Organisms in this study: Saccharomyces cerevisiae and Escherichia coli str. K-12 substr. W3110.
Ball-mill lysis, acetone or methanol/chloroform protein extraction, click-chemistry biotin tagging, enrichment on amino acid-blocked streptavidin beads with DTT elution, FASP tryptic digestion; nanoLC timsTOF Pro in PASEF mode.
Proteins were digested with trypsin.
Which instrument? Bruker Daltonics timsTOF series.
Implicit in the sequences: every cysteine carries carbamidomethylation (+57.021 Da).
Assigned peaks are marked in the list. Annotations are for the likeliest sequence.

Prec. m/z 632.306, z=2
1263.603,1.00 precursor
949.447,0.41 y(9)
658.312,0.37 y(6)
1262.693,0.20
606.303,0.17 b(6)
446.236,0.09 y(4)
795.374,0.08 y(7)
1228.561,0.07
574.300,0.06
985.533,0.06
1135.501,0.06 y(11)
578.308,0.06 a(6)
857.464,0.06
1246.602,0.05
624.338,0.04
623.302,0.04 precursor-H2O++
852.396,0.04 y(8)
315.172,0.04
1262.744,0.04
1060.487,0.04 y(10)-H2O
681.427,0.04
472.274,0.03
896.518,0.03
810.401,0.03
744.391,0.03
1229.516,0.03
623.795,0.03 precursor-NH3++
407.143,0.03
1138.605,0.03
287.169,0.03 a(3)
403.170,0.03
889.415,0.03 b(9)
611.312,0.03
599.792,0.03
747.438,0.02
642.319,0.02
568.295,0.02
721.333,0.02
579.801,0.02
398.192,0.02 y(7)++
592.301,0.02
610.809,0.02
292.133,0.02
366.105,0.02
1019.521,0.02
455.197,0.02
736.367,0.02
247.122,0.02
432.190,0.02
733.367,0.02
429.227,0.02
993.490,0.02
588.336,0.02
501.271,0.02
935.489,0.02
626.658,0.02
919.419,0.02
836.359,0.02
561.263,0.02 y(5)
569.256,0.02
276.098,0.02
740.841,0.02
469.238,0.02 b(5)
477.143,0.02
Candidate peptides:
- KGEPGHPDAEAR	99%
PTMs: none
Chemical formula: C52H82N18O19
Monoisotopic mass: 1262.6004 Da
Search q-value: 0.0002
From protein: D-galactose/methyl-galactoside binding periplasmic protein MglB (mglB, P0AEE5)
Location: 170-181
Organism: Escherichia coli
Observed mass: 1262.597 Da
Specificity: one end was not made by the enzyme
Stretches of unproven order: G2-E3, E10-R12